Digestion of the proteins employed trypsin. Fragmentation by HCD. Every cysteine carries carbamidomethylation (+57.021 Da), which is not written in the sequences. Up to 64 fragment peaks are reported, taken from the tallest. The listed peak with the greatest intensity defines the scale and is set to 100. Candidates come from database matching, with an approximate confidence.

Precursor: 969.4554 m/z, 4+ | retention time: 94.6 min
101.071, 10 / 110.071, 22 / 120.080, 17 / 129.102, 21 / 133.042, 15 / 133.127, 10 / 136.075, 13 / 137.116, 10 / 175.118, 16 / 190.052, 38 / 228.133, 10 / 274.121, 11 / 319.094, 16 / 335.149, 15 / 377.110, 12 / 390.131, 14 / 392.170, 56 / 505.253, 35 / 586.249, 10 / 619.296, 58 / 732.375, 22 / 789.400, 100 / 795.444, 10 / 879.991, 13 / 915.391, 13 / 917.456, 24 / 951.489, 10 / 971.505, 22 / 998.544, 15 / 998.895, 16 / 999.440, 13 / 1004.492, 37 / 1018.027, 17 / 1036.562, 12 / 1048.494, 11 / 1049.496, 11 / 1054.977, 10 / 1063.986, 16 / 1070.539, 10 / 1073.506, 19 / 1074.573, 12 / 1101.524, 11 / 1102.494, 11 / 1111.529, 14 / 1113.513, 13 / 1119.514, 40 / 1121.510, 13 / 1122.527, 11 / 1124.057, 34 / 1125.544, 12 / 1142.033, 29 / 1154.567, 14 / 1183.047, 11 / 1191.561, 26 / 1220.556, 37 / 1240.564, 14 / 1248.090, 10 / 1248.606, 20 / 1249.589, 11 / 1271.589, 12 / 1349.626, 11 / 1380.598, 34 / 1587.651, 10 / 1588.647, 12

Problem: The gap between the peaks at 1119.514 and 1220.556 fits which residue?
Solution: Spacing 101.042 -> threonine (T), residue mass 101.048.

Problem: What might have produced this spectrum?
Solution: (+42.01)-M(+15.99)EATLEQHLEDTMKNPSIVGVLCTDSQGLNLGCR (very high, 99%)

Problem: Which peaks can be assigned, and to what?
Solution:
| m/z | ion |
|---|---|
| 175.118 | y1 |
| 335.149 | y2 |
| 392.170 | y3 |
| 505.253 | y4 |
| 619.296 | y5 |
| 732.375 | y6 |
| 789.400 | y7 |
| 917.456 | y8 |
| 1004.492 | y9 |
| 1119.514 | y10 |
| 1220.556 | y11 |
| 1380.598 | y12 |
| 190.052 | b1 |
| 319.094 | b2 |
| 390.131 | b3 |
| 1240.564 | b10 |
| 1587.651 | b13 |
| 915.391 | b15(2+) |
| 1063.986 | b18(2+) |
| 1113.513 | b19(2+) |
| 1142.033 | b20(2+) |
| 1191.561 | b21(2+) |
| 1248.090 | b22(2+) |
| 1048.494 | b28(3+) |
| 1102.494 | y10-17 |
| 586.249 | b5-18 |
| 1054.977 | b18-18(2+) |
| 1183.047 | b21-17(2+) |
| 228.133 | internal LN |
| 274.121 | internal LC |
| 377.110 | internal CTD |
| 101.071 | imm. Q |
| 110.071 | imm. H |
| 133.042 | imm. C(cam) |
| 1588.647 | b13+i |